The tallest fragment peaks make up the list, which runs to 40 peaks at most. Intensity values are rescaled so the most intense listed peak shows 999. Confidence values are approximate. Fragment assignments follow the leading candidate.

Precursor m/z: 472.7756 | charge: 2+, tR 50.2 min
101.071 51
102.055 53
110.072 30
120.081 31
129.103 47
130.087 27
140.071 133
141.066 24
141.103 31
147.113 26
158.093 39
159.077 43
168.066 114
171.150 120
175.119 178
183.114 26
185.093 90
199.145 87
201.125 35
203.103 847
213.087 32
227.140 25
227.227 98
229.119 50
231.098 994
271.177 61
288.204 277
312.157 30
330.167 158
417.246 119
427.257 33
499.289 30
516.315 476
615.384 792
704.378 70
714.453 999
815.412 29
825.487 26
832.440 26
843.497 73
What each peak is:
714.453,y6
231.098,b2
203.103,a2
615.384,y5
516.315,y4
288.204,y2
175.119,y1
330.167,b3
171.150,internal VV-CO
417.246,y3
199.145,internal VV
843.497,y7
271.177,y2-NH3
102.055,imm(E)
229.119,internal EV
158.093,y1-NH3
201.125,internal EV-CO
427.257,internal EVVV
213.087,b2-H2O
312.157,b3-H2O
499.289,y4-NH3
825.487,y7-H2O
Proposed peptide: TEVVVELR
Certainty: 99%
Modifications: none
Formula: C41H73N11O14
Calculated mass: 943.5338 Da
Precursor error: +3.0 ppm
Explained intensity: 86%
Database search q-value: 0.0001
Protein: Importin subunit alpha (kpna4, Q7ZVY9)
Protein positions: 30-37
Measured neutral mass: 943.537 Da
Order not fixed by the main ion series: none

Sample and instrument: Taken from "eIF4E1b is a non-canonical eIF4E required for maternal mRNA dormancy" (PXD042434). The sample was taken from Danio rerio. The study asks how the germline-specific cap-binding protein eIF4E1b stores and represses maternal mRNAs in zebrafish. Interaction partners were identified by anti-GFP immunoprecipitation with mass spectrometry from oocytes and embryos expressing GFP-tagged eIF4E1b or eIF4E1c, with wild-type lysates as bead controls. TMT proteomics of embryo stages and proteomics of mutant gonads were also performed. Digestion protease: trypsin. Fragmentation technique: HCD.